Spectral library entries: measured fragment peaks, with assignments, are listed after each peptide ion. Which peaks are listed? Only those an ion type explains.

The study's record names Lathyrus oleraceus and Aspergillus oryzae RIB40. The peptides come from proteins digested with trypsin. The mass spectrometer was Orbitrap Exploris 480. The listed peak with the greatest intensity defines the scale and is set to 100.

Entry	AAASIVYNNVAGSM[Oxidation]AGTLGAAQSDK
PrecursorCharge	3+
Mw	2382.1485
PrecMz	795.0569
136.076 (8) = Y immonium
143.082 (30) = b2
147.113 (9) = y1
185.165 (6) = int IV-CO
213.161 (9) = int IV
214.116 (23) = b3
229.093 (10) = int NN
278.115 (12) = int YN
283.141 (35) = b4-H2O
301.152 (17) = b4
328.162 (8) = int NNV
343.198 (10) = int AASI
349.171 (18) = y3
386.240 (14) = a5
392.159 (8) = int YNN
396.224 (37) = b5-H2O
414.232 (25) = b5
477.231 (16) = y4
491.226 (12) = int VYNN
495.292 (14) = b6-H2O
513.305 (14) = b6
548.264 (23) = y5
619.301 (21) = y6
676.329 (100) = y7
681.829 (9) = y15-H2O++
789.414 (38) = y8
890.458 (20) = y9
904.455 (15) = b9
929.476 (13) = y10-H2O
947.482 (60) = y10
986.500 (9) = b10-NH3
1000.513 (8) = y11-H2O
1003.521 (10) = b10
1018.509 (38) = y11
1165.566 (7) = y12
1252.600 (8) = y13
1291.583 (8) = y14-H2O
1309.611 (22) = y14
1362.630 (8) = y15-H2O
1380.644 (26) = y15
Probability correct: 99%

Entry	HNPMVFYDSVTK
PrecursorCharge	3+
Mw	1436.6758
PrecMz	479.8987
120.081 (100) = F immonium
129.103 (5) = y1-H2O
130.087 (8) = y1-NH3
136.076 (71) = Y immonium
147.113 (12) = y1
248.161 (22) = y2
252.109 (57) = b2
347.233 (5) = y3
349.163 (16) = b3
366.131 (8) = int YDS
434.262 (12) = y4
549.289 (30) = y5
579.271 (33) = b5
712.354 (41) = y6
726.349 (10) = b6
859.426 (22) = y7
Probability correct: 99%

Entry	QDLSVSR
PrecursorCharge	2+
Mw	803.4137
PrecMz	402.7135
158.094 (6) = y1-NH3
173.129 (9) = int LS-CO
175.119 (21) = y1
183.114 (6) = int LS-H2O
187.108 (14) = int SV
201.123 (12) = int LS
216.097 (6) = a2
226.084 (15) = b2-H2O
227.067 (12) = b2-NH3
244.093 (6) = b2
262.151 (40) = y2
340.153 (7) = b3-NH3
361.219 (36) = y3
393.709 (92) = parent-H2O++
426.197 (5) = b4-H2O
448.251 (100) = y4
561.337 (45) = y5
676.365 (21) = y6
Probability correct: 99%

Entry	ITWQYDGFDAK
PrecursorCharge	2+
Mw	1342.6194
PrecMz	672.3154
120.082 (11) = F immonium
129.103 (17) = y1-H2O
136.076 (15) = Y immonium
147.113 (11) = y1
159.092 (100) = W immonium
187.145 (27) = a2
197.127 (9) = b2-H2O
201.124 (10) = y2-NH3
215.139 (33) = b2
218.151 (30) = y2
288.136 (15) = int TW
315.146 (29) = int WQ
333.180 (17) = y3
383.204 (12) = b3-H2O
537.268 (32) = y5
556.742 (14) = y9-NH3++
652.298 (33) = y6
797.337 (8) = y7-H2O
815.362 (77) = y7
925.412 (13) = y8-H2O
926.383 (46) = y8-NH3
943.412 (41) = y8
1129.497 (46) = y9
1230.550 (24) = y10
Probability correct: 99%